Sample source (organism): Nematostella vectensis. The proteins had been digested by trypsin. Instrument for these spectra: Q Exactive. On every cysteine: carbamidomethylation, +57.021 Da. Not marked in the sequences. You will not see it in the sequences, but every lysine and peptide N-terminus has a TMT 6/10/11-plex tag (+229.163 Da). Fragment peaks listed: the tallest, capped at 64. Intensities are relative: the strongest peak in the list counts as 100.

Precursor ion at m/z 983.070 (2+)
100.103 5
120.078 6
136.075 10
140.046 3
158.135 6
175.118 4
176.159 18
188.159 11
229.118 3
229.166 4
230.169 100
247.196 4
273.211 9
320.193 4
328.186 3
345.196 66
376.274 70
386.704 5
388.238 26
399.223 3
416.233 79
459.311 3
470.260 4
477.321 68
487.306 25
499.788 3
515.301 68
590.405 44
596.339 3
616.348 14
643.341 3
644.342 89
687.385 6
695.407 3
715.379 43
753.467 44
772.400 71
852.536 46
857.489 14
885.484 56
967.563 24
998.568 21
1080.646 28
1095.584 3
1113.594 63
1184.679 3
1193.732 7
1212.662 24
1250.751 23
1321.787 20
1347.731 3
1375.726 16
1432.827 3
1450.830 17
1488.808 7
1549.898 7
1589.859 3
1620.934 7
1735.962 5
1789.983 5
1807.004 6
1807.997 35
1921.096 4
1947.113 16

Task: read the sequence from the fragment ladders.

Precursor at m/z 983.070 and 2+, hence neutral mass 1964.125 Da.

y series, read from the C-terminus, starting from water plus a proton (19.018):
y1 376.274: +357.256 = K(+229.16)
y2 477.321: +101.047 = T
y3 590.405: +113.084 = L/I
y4 753.467: +163.062 = Y
y5 852.536: +99.069 = V
y6 967.563: +115.027 = D
y7 1080.646: +113.083 = L/I
y8 1193.732: +113.086 = L/I
y9 1250.751: +57.019 = G
y10 1321.787: +71.036 = A
y11 1450.830: +129.043 = E
y12 1549.898: +99.068 = V
y13 1620.934: +71.036 = A
Gap between the last y ion and the whole peptide (MH+): 344.20 = D with the terminal +229.16

b ladder, starting at 1.007 for a proton, read from the N-terminus:
b1 345.196: +344.189 = D with the terminal +229.16
b2 416.233: +71.037 = A
b3 515.301: +99.068 = V
b4 644.342: +129.041 = E
b5 715.379: +71.037 = A
b6 772.400: +57.021 = G
b7 885.484: +113.084 = L/I
b8 998.568: +113.084 = L/I
b9 1113.594: +115.026 = D
b10 1212.662: +99.068 = V
b11 1375.726: +163.064 = Y
b12 1488.808: +113.082 = L/I
b13 1589.859: +101.051 = T
Going from the last b ion to the whole peptide (MH+ minus water): 357.26 = K(+229.16)

matched_peptide = DAVEAGILDVYLTK; calculated_mass = 1964.124 Da. These steps cannot tell L from I.

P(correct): 0.99
Fragment annotation: 230.17 -> tag ion, 644.34 -> b4, 416.23 -> b2, 772.40 -> b6, 376.27 -> y1, 515.30 -> b3, 477.32 -> y2, 345.20 -> b1, 1113.59 -> b9, 885.48 -> b7, 852.54 -> y5, 590.41 -> y3, 753.47 -> y4, 715.38 -> b5, 1080.65 -> y7, 388.24 -> a2, 487.31 -> a3, 1212.66 -> b10, 967.56 -> y6, 1250.75 -> y9, 998.57 -> b8, 1321.79 -> y10, 1450.83 -> y11, 1375.73 -> b11, 857.49 -> a7, 616.35 -> a4, 136.08 -> Imm-Y, 1488.81 -> b12, 1620.93 -> y13, 1549.90 -> y12, 1193.73 -> y8, 687.39 -> a5, 399.22 -> internal-GILD, 459.31 -> y2-H2O, 1432.83 -> y11-H2O, 1095.58 -> b9-H2O, 229.12 -> internal-VE, 1589.86 -> b13, 1347.73 -> a11, 328.19 -> internal-LDV